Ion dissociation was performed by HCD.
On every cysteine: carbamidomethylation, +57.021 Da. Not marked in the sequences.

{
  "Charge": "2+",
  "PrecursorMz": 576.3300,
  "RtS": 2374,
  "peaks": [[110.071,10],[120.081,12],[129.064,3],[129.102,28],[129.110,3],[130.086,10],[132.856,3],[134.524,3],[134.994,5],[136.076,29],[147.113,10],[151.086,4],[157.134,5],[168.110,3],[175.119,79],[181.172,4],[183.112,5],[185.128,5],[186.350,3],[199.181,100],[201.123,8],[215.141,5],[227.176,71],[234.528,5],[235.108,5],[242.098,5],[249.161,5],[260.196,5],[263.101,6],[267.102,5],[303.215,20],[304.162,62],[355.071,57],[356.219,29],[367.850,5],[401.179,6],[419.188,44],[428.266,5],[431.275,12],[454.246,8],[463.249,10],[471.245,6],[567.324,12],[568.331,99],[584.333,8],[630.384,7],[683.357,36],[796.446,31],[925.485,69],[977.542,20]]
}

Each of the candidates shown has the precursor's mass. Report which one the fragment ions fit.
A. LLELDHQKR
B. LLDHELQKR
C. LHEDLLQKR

Best fit: A
b and y ions matched: 12 for A, 7 for B and 4 for C.

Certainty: 99%
Ions assigned:
- 110.07: immonium H
- 175.12: y1
- 199.18: a2
- 227.18: b2
- 303.22: y2
- 356.22: b3
- 431.28: y3
- 454.25: y7-H2O++
- 463.25: y7++
- 471.25: internal-LELD
- 567.32: parent-H2O++
- 568.33: y4
- 584.33: b5
- 683.36: y5
- 796.45: y6
- 925.49: y7
- 977.54: b8